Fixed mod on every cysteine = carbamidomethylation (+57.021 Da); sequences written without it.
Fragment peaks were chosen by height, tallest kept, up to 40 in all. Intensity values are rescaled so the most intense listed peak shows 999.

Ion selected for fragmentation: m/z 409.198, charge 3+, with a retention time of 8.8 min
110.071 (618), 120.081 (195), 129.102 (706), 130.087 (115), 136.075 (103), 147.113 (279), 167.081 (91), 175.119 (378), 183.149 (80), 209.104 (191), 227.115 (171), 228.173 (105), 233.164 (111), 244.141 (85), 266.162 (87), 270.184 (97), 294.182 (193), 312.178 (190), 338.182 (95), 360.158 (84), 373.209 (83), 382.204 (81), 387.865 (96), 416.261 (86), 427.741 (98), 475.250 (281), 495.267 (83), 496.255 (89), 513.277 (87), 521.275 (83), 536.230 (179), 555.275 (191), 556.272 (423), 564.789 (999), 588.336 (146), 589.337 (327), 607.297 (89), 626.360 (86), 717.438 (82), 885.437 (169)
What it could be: {"MPSM(ox)HIQTHK": 0.45, "M(ox)PSMHIQTHK": 0.45}
The doubt is over which residue is modified.
Protein match: AHNAK nucleoprotein (AHNAK, A0A3Q1NE82) | Residues: 1827-1836 | Organism: Bos taurus
Peaks accounted for, taking the likeliest candidate: y1-H2O at 129.10; Imm-H at 110.07; y1 at 147.11; b5-CH4SO at 536.23; y1-NH3 at 130.09; precursor-CH4SO³⁺ at 387.87; y4-NH3 at 496.26; y2-H2O at 266.16; y4 at 513.28; y5 at 626.36; y6-H2O²⁺ at 373.21; y4-H2O at 495.27

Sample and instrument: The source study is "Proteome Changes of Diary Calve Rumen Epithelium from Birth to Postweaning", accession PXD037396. Species: Bos taurus. Experimental condition: strain: Holstein; material: rumen epithelium. The protease used was trypsin. The instrument in this experiment was Q Exactive HF; ions were fragmented by HCD.